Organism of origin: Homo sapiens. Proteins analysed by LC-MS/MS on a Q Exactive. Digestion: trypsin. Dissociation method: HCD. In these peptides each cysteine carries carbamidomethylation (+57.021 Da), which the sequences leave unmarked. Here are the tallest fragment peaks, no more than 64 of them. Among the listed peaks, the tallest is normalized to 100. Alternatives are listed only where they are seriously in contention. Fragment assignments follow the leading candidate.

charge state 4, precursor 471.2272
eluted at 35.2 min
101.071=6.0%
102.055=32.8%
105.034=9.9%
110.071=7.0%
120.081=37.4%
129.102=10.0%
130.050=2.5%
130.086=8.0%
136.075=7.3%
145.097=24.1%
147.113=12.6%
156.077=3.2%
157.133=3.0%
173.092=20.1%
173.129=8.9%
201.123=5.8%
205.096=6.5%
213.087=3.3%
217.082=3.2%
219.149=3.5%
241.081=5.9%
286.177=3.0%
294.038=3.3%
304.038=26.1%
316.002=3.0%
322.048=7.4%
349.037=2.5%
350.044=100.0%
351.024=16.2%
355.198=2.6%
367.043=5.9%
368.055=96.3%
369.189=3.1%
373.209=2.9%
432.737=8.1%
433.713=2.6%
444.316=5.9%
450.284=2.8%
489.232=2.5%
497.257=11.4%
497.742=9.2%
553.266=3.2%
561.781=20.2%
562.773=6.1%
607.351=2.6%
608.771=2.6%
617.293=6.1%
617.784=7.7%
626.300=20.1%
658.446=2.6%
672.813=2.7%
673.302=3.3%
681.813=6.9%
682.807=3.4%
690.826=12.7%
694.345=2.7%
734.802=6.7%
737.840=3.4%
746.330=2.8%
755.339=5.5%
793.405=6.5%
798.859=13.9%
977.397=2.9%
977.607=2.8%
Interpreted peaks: 147.113: y1 +K, 450.284: y3 +FR, 432.737: y6^2+ +ERE, 497.257: y7^2+ +E, 561.781: y8^2+ +E, 626.300: y9^2+ +E, 690.826: y10^2+ +E, 755.339: y11^2+ +E, 798.859: y12^2+ +S, 173.092: b2 +TA, 286.177: b3 +L, 373.209: b4 +S, 129.102: y1-H2O, 130.086: y1-NH3, 553.266: y8-NH3^2+, 617.293: y9-H2O^2+, 617.784: y9-NH3^2+, 681.813: y10-H2O^2+, 746.330: y11-H2O^2+, 355.198: b4-H2O, 145.097: a2, 102.055: E immonium, 120.081: F immonium
Ranking:
1. TALSEEEEEEREFRK - confident, 99%
Mods: none; Chemical formula: C78H124N22O32; Bond coverage: 10 of 14; From protein: Midasin (MDN1, Q9NU22); Species: Homo sapiens; Residues whose order the peaks leave open: T1-A2, E10-E12, F13-R14